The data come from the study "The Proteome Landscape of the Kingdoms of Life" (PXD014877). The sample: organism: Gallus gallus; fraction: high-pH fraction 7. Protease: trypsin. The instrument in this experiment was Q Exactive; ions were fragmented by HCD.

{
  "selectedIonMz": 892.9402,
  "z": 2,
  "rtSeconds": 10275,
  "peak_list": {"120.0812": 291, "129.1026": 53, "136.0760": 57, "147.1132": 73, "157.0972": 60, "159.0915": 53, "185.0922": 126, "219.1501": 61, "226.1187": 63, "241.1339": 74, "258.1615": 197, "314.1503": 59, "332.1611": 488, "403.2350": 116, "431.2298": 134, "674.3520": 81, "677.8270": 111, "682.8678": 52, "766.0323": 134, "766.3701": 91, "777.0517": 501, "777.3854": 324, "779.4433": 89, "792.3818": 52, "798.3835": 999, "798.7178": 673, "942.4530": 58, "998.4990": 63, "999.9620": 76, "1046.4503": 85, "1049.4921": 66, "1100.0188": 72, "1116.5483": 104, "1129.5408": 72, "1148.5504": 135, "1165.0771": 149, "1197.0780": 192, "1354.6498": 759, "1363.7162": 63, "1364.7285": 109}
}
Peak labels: {"y11+": 1354.6498, "b3+": 332.1611, "imm F": 120.0812, "b4+": 431.2298, "b2+": 185.0922, "a4+": 403.2350, "y11++": 677.8270, "y9+": 1129.5408, "y8+": 998.4990, "a2+": 157.0972, "b3-H2O+": 314.1503, "imm Y": 136.0760, "y13-NH3++": 792.3818}
First choice: SPFVPQMGDEVIYFR
P(correct): 90%
Theoretical neutral mass: 1783.8603 Da
Explained intensity: 34%
Bonds covered: 5 of 14
Order not shown by the fragments: S1-P2, P5-Q6, G8-R15